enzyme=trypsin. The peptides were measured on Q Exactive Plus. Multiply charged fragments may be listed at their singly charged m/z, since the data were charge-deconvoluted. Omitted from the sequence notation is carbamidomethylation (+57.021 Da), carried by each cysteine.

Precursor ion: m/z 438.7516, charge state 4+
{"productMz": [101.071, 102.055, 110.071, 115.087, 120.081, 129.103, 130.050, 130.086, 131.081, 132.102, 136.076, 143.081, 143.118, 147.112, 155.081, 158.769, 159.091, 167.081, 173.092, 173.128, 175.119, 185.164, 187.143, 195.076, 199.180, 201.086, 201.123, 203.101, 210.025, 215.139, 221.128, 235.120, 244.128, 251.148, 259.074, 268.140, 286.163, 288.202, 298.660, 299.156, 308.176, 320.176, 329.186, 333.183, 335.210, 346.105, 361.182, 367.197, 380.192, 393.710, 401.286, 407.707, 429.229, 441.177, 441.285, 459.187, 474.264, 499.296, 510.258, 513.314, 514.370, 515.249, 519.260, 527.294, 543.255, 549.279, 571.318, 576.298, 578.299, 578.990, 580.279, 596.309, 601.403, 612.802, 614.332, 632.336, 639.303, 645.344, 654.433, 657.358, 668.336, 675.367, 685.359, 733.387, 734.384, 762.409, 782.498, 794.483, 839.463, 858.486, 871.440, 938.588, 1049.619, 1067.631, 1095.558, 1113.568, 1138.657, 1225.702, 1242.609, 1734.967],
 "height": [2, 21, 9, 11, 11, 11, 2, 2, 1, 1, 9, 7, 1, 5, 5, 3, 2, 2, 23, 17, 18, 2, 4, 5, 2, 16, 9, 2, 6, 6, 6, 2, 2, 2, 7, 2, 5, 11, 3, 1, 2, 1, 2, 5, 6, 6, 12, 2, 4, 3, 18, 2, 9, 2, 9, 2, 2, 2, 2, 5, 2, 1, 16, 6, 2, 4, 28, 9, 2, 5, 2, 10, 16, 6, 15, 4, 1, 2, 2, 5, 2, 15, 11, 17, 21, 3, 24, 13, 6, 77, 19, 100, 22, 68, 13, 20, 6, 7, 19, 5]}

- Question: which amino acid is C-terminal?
  Residue: arginine (R).

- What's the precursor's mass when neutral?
  1750.977 Da, i.e. (m/z − 1.00728) × 4.

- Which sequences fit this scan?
  QRLESAEGVLRPGAIR
Confidence in the match: confident, 99%

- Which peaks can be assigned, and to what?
  a1	101.071
immonium E	102.055
y1	175.119
b2-NH3	268.140
y2	288.202
b5-H2O^2	298.660
b5-NH3^2	299.156
y6^2	335.210
b7^2	407.707
y8^2	441.285
a4	499.296
b4-NH3	510.258
y5	513.314
b4	527.294
b5-H2O	596.309
b5	614.332
b6-NH3	668.336
b6	685.359
y7	782.498
b8	871.440
y9	938.588
y10-H2O	1049.619
y10	1067.631
y11	1138.657
y12	1225.702

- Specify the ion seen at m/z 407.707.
  The signal at m/z 407.707 is annotated b7^2: the first 7 residues (QRLESAE), charge 2+.

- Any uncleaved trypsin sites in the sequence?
  1, on the C-terminal side of R2.

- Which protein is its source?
  DNA polymerase epsilon catalytic subunit A (POLE, Q07864), residues 1293 to 1308.

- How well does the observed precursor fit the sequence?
  The deviation from the calculated m/z of 438.7523 is -1.7 ppm.